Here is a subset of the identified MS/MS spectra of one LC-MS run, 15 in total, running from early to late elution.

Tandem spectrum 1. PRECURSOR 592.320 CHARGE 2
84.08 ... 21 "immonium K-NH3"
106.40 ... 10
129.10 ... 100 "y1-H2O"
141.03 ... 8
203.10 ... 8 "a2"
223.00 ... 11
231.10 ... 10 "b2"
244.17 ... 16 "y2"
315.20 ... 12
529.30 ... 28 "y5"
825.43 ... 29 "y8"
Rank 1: TEKPAQPSTPK (prob. 90%)
Modified residues: none | Intensity explained: 84% | Cleavages seen: 4 of 10

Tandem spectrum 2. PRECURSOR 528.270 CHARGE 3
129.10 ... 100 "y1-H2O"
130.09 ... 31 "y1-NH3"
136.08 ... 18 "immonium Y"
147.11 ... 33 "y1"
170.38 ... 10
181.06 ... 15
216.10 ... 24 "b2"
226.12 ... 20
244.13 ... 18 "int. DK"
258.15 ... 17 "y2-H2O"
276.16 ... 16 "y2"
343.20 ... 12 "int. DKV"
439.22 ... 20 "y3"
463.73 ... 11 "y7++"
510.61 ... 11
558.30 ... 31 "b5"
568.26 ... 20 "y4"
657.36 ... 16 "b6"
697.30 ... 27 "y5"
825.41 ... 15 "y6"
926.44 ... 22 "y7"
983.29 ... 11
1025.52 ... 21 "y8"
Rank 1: SQDKVVTKEEYEK (prob. 99%)
Modified residues: none | Intensity explained: 87% | Cleavages seen: 9 of 12

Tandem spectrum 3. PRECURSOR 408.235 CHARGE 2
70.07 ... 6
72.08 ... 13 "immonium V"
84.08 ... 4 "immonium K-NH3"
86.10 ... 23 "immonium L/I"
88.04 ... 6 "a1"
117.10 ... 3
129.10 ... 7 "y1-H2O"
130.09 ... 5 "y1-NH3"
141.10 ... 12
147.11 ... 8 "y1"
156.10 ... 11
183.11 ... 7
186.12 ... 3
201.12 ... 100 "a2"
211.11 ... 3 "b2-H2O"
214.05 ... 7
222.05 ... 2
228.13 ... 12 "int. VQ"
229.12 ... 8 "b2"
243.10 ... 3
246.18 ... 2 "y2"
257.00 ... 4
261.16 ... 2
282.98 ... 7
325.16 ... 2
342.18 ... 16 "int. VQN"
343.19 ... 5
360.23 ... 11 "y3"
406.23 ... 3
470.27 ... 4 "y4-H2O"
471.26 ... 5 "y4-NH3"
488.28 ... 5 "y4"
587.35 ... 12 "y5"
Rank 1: DIVQNVK (prob. 99%)
Modified residues: none | Intensity explained: 76% | Cleavages seen: 5 of 6

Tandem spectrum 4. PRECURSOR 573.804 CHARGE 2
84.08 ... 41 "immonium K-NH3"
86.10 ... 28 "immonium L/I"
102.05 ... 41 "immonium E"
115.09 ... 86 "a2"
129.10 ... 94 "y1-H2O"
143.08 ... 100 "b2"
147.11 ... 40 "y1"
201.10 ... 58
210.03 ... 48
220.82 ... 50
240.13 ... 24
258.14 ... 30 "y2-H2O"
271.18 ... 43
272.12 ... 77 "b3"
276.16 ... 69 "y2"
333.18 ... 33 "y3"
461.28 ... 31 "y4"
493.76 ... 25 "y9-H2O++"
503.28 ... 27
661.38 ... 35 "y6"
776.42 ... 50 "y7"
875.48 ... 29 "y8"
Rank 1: AAEVDSLKGEK (prob. 99%)
Modified residues: none | Intensity explained: 76% | Cleavages seen: 8 of 10

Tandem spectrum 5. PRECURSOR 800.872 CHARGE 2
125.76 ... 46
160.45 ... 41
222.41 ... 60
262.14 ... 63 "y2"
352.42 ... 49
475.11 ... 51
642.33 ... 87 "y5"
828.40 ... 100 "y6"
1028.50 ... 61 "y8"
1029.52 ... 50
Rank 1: GDGTGGQSIWHDKDK (prob. 90%)
Modified residues: none | Intensity explained: 51% | Cleavages seen: 4 of 14

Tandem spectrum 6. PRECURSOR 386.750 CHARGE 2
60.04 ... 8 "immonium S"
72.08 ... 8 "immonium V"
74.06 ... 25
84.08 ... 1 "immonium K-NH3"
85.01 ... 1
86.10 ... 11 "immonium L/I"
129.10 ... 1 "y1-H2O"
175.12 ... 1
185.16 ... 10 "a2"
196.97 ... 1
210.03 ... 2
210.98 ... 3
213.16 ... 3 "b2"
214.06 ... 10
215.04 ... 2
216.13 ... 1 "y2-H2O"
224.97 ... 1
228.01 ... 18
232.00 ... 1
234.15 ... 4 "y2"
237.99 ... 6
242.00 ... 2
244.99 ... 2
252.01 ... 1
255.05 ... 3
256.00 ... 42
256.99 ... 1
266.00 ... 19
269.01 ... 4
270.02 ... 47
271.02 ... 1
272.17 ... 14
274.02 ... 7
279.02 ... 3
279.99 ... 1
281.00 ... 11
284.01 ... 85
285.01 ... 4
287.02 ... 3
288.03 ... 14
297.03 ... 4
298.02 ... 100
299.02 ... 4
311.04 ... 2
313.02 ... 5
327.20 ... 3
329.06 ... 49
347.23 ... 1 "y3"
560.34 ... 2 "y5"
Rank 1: VIVNISK (prob. 90%)
Modified residues: none | Intensity explained: 9% | Cleavages seen: 3 of 6

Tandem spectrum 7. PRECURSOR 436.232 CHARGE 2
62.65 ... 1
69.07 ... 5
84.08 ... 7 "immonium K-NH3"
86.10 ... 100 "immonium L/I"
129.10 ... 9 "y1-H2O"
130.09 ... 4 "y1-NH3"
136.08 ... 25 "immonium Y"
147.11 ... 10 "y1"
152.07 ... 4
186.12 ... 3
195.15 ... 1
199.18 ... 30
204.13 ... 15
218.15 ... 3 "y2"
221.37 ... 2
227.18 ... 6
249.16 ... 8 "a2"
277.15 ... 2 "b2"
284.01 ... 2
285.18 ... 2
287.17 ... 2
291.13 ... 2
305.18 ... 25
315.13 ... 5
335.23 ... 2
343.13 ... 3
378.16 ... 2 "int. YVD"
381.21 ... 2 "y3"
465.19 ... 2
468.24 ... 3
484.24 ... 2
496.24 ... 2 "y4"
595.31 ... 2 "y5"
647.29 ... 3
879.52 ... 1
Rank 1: LYVDYAK (prob. 99%)
Modified residues: none | Intensity explained: 59% | Cleavages seen: 5 of 6

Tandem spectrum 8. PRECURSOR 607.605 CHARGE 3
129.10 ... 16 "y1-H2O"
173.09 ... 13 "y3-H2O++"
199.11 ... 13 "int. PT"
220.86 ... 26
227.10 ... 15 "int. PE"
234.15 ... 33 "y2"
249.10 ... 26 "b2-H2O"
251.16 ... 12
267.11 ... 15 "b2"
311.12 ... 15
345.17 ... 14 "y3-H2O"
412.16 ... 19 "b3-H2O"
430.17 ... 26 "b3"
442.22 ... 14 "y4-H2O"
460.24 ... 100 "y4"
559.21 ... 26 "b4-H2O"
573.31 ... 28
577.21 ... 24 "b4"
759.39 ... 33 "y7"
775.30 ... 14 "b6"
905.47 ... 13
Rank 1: EHYM[+15.9949]PTSAEGELPESK (prob. 90%)
Modified residues: oxidation on M4 | Intensity explained: 81% | Cleavages seen: 7 of 15

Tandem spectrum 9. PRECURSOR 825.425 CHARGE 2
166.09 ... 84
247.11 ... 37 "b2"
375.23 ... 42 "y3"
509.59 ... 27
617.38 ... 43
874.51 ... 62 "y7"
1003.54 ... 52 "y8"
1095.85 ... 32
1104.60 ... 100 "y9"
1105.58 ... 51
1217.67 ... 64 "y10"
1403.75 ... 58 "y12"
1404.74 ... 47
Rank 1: VM[+15.9949]GEITEEKLETVR (prob. 90%)
Modified residues: oxidation on M2 | Intensity explained: 59% | Cleavages seen: 6 of 13

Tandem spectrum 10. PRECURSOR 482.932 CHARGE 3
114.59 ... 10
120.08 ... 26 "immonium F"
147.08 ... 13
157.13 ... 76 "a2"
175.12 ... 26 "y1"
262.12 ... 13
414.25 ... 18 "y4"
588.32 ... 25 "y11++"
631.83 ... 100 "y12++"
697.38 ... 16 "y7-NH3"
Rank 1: AISSFNIGSRPAAR (prob. 90%)
Modified residues: none | Intensity explained: 89% | Cleavages seen: 4 of 13

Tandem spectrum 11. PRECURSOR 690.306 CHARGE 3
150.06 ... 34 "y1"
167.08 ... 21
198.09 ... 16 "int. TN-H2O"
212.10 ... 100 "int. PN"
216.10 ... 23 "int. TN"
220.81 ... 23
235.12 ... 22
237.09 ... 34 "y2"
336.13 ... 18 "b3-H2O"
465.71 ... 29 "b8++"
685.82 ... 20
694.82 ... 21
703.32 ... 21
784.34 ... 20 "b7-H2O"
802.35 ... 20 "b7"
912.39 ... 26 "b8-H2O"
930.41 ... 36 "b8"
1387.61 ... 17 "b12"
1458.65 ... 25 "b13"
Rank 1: ESHPHDVQITNEAPNYSM (prob. 90%)
Modified residues: none | Intensity explained: 76% | Cleavages seen: 6 of 17

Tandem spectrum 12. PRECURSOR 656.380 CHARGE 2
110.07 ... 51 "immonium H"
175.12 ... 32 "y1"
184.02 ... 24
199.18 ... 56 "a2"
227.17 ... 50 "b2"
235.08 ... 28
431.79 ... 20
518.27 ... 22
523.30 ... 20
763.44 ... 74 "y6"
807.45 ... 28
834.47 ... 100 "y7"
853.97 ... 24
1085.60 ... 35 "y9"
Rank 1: IINHAQFITVR (prob. 90%)
Modified residues: none | Intensity explained: 71% | Cleavages seen: 4 of 10

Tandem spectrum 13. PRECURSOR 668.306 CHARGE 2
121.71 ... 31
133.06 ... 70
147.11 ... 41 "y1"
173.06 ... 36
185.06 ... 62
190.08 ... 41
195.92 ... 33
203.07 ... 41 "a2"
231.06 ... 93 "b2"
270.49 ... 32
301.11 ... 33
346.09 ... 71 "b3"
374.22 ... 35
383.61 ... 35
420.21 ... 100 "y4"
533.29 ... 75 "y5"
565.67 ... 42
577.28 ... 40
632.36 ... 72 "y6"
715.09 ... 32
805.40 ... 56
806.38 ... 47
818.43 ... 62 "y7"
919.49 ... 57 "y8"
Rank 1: DDDATWVLSGEK (prob. 99%)
Modified residues: none | Intensity explained: 49% | Cleavages seen: 8 of 11

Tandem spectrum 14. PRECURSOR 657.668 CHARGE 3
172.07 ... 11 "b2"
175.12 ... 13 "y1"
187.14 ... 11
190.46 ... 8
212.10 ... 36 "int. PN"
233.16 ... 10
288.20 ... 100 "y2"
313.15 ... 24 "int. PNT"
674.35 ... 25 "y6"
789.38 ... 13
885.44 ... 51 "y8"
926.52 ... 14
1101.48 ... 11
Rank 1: GNQTIFLPNTPNGVDDIR (prob. 90%)
Modified residues: none | Intensity explained: 80% | Cleavages seen: 5 of 17

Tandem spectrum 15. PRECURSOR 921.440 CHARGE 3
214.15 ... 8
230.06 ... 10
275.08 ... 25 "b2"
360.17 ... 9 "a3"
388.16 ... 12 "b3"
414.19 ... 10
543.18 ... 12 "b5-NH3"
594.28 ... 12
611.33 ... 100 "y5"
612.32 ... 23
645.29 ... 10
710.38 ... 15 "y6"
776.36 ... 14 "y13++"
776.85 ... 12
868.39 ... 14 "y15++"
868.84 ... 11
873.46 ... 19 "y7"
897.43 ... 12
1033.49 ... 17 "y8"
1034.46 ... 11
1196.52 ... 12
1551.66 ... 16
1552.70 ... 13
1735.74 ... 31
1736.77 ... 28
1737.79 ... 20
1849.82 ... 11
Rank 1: C[+57.0215]NLDGLQILPSPSGNYC[+57.0215]YVPTTHR (prob. 90%)
Modified residues: carbamidomethylation on C1 and carbamidomethylation on C17 | Intensity explained: 49% | Cleavages seen: 8 of 23

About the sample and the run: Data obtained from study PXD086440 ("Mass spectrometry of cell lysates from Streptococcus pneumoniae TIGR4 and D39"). Species in the dataset: Streptococcus pneumoniae TIGR4 and Streptococcus pneumoniae D39. Filtered lysates separated on Superdex 75 SEC; fractions 4-5 concentrated (10 kDa cutoff), run on 12% SDS-PAGE, Coomassie-stained bands excised and trypsin-digested; LC-MS/MS on Q Exactive HF. Peptides were generated by digestion with trypsin. What were the spectra measured on? Q Exactive HF.